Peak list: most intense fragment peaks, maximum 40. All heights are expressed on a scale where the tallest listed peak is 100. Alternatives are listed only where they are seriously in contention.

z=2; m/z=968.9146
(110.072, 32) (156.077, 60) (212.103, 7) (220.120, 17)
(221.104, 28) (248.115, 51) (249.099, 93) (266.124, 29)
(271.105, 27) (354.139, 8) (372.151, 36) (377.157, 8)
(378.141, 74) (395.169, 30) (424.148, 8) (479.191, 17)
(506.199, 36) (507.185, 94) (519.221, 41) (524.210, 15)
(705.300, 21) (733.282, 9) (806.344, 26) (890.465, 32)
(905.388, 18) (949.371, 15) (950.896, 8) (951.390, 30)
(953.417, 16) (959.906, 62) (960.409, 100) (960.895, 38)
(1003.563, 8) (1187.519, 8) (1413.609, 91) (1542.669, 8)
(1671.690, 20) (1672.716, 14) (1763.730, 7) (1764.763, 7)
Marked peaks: {"110.07": "H immonium", "156.08": "y1", "248.12": "b2-H2O", "249.10": "b2-NH3", "266.12": "b2", "271.11": "y2", "354.14": "y3-H2O", "372.15": "y3", "377.16": "b3-H2O", "378.14": "b3-NH3", "395.17": "b3", "506.20": "b4-H2O", "507.19": "b4-NH3", "519.22": "y4", "524.21": "b4", "705.30": "y5", "733.28": "b6-NH3", "806.34": "y6", "953.42": "y7", "959.91": "precursor-H2O^2", "960.41": "precursor-NH3^2", "1187.52": "y9", "1413.61": "y11", "1542.67": "y12", "1671.69": "y13", "1763.73": "b14-H2O"}
Likeliest peptide: QHEEPESFFTWFTDH
Certainty: confident, 99%
Modifications: none
Formula: C90H113N21O28
Theoretical neutral mass: 1935.8064 Da
Precursor error: +4.3 ppm
Share of listed intensity explained: 80%
Bond coverage: 11 of 14
Measured neutral mass: 1935.815 Da

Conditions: Species sampled: Homo sapiens. Fragmented using HCD.